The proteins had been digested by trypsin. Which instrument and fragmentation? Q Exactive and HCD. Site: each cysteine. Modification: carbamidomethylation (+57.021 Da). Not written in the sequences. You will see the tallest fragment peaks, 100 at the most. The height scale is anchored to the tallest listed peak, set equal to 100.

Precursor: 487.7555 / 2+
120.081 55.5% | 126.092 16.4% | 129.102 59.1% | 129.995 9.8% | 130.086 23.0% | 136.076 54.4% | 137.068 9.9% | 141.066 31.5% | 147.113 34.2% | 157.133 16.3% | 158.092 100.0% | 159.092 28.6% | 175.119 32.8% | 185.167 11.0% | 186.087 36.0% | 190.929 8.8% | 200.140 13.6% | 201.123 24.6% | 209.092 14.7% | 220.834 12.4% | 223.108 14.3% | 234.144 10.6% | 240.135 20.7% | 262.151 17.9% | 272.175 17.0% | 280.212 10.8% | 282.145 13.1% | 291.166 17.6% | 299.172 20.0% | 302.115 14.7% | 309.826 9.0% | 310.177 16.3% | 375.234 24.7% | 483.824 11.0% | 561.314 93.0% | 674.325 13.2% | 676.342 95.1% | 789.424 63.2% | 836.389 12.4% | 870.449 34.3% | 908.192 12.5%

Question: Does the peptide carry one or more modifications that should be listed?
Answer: The answer is no.

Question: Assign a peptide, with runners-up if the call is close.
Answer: NALDWLSR (0.99)

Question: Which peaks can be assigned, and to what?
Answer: 175.119 (y1) | 262.151 (y2) | 375.234 (y3) | 561.314 (y4) | 676.342 (y5) | 789.424 (y6) | 186.087 (b2) | 299.172 (b3) | 282.145 (b3-NH3) | 158.092 (a2) | 201.123 (internal LS) | 302.115 (internal DW) | 159.092 (W immonium)

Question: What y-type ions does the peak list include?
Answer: y1, y2, y3, y4, y5 and y6.

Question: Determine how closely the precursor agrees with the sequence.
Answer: Error -1.7 ppm vs. calculated m/z 487.7563.

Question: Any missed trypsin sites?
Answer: There are none.